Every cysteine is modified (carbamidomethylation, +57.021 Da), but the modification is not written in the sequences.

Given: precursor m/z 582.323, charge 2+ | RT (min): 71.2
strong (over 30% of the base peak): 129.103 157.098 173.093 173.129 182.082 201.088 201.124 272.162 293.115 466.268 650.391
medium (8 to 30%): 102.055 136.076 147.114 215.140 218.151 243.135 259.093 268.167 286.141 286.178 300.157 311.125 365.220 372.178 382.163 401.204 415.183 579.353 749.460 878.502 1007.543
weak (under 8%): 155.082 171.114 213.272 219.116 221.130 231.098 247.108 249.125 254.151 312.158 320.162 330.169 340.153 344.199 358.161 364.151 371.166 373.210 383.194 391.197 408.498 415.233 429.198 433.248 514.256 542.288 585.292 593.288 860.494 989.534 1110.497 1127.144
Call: [Carbamyl]-LEEVAITFAK
ID confidence: 0.99
Alternative assignments: nothing close
Modified residues: carbamylation on the N-terminus
Intensity explained: 55%
Cleavages seen: 9 of 9
Measured neutral mass: 1162.631 Da
Residues whose order the peaks leave open: none
Peak identities: 147.114 -> y1; 218.151 -> y2; 365.220 -> y3; 466.268 -> y4; 579.353 -> y5; 650.391 -> y6; 749.460 -> y7; 878.502 -> y8; 1007.543 -> y9; 157.098 -> b1; 286.141 -> b2; 415.183 -> b3; 514.256 -> b4; 585.292 -> b5; 201.124 -> y2-NH3; 860.494 -> y8-H2O; 989.534 -> y9-H2O; 129.103 -> a1; 171.114 -> internal VA; 215.140 -> internal IT; 219.116 -> internal FA; 221.130 -> internal TF-CO; 231.098 -> internal EE-CO; 249.125 -> internal TF; 259.093 -> internal EE; 268.167 -> internal AIT-H2O; 286.178 -> internal AIT; 300.157 -> internal EVA; 320.162 -> internal TFA; 340.153 -> internal EEV-H2O; 358.161 -> internal EEV; 429.198 -> internal EEVA; 433.248 -> internal AITF; 102.055 -> E immonium

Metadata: Material from Homo sapiens was analysed. Recorded for this sample: clinical group: histologically normal; time: adult; material: heart; extract: basic reversed-phase peptide fractionation; method: basic reversed-phase fractionation, LTQ Orbitrap Velos; fraction: 24. For these spectra the fragmentation method was HCD.